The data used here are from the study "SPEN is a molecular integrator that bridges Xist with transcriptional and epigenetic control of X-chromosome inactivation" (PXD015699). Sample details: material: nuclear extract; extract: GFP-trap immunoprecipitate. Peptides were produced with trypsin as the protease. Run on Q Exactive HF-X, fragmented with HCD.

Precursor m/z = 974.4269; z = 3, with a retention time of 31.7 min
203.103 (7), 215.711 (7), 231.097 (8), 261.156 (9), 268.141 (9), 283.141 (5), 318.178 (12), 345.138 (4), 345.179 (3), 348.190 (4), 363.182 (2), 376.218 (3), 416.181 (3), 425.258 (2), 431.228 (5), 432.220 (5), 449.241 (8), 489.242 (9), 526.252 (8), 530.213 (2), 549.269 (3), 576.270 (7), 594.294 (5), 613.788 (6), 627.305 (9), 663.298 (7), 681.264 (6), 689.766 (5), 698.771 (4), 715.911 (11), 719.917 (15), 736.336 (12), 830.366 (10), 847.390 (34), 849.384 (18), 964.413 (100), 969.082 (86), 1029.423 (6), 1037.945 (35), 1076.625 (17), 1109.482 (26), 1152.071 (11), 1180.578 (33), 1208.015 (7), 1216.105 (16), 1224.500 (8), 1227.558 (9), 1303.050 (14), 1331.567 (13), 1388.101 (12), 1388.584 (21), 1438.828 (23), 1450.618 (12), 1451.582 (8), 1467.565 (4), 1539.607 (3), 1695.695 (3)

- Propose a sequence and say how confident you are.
  [Gln->pyro-Glu]-QRTSGSGFHREGSTPEDDFPSSSGNGNK (very strong, 99%)

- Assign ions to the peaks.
  261.156 [y2]; 318.178 [y3]; 432.220 [y4]; 489.242 [y5]; 576.270 [y6]; 663.298 [y7]; 847.390 [y9]; 1109.482 [y11]; 1224.500 [y12]; 1450.618 [y14]; 1695.695 [y17]; 268.141 [b2]; 549.269 [b10^2]; 613.788 [b11^2]; 736.336 [b14^2]; 849.384 [b16^2]; 964.413 [b18^2]; 1037.945 [b19^2]; 830.366 [y9-NH3]; 1029.423 [b19-NH3^2]; 1208.015 [b23-H2O^2]; 416.181 [int. PSSSG]

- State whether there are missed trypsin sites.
  2: after R2 and R10.